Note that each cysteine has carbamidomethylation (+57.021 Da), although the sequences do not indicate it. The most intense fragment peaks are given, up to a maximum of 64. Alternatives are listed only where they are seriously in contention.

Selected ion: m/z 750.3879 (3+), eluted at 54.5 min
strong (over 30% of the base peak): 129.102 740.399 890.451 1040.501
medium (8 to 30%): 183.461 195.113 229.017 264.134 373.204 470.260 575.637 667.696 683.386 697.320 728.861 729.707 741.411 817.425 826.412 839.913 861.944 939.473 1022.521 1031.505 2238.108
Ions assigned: 373.204 y4, 470.260 y5, 1040.501 b11, 826.412 b17^2+, 861.944 b18^2+, 890.451 b19^2+, 817.425 b17-18^2+, 1022.521 b22-17^2+, 195.113 int PP
Proposed peptide: KTNPVSSGPGDPRSLGTAGPPSAV
P(correct): 0.60
Other candidates: none
Measured neutral mass: 2248.142 Da

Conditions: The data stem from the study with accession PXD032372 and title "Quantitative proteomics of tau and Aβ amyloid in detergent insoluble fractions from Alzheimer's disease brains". Sample source (organism): Homo sapiens. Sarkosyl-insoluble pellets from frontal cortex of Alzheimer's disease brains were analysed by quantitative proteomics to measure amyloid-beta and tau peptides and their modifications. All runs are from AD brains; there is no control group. Sample details: material: frontal cortex; clinical group: Alzheimer's disease. Protein cleavage by Lys-N. Fragmentation by HCD; spectra measured on Orbitrap Eclipse.